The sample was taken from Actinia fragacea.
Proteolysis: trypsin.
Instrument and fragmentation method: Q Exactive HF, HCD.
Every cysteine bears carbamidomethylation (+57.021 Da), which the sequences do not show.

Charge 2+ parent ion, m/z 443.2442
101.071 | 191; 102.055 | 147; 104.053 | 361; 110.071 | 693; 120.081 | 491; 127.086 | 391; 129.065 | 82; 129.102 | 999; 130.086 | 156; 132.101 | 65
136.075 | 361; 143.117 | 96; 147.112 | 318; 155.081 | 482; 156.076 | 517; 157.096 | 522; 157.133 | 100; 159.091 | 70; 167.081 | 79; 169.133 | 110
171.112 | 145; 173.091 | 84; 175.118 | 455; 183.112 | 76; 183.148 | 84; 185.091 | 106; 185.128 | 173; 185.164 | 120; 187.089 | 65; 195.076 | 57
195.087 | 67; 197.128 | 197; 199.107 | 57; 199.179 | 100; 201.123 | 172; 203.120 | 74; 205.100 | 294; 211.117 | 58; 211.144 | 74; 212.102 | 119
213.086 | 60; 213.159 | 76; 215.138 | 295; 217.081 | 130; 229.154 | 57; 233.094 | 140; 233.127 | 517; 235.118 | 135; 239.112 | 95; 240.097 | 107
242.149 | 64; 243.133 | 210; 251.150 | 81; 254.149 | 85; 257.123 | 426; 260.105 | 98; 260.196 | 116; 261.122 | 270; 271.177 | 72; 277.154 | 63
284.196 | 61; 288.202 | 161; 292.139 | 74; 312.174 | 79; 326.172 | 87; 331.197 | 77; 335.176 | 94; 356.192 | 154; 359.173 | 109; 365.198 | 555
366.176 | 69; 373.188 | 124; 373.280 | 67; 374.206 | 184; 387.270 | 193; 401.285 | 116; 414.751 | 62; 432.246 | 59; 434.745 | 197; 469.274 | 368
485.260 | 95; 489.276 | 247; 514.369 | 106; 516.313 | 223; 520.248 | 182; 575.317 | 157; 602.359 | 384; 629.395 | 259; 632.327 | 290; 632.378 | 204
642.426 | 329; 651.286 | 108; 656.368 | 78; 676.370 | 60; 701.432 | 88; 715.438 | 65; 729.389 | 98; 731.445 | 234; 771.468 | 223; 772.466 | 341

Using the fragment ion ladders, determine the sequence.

Precursor (2+) at m/z 443.2442: neutral mass 884.474 Da.

From a start of water plus a proton (19.018), the y ions read from the C-terminal end:
y1 156.076: +137.058 = H
y2 257.123: +101.047 = T
y3 356.192: +99.069 = V
y4 469.274: +113.082 = L/I
y6 729.389: +260.115 = a gap, perhaps L/I + M(+15.99), or P + Y
MH+ exceeds the last y ion by 156.09, corresponding to a gap, perhaps R, or G + V

From the N-terminus, the b series, with one proton (1.007) as its origin:
b? 157.096: +156.089 = a gap, perhaps R, or G + V
b? 254.149: +97.053 = P

b 254.149 plus y 469.274 differs from the neutral mass plus two protons by 163.07 = Y

Result: <156.089>PYLVTH, incomplete where a mass is shown. L stands for leucine or isoleucine, which have the same mass.

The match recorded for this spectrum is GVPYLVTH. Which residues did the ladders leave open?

The gap of 156.089 is GV, calculated 156.090.
The peptide's calculated mass is 884.476 Da.

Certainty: almost certain
What each peak is: imm. H 110.071, a(2) 129.102, imm. Y 136.075, y(1) 156.076, b(2) 157.096, y(2)-H2O 239.112, b(3) 254.149, y(2) 257.123, y(3) 356.192, y(6)(2+) 365.198, int PYL 374.206, y(4) 469.274, y(6) 729.389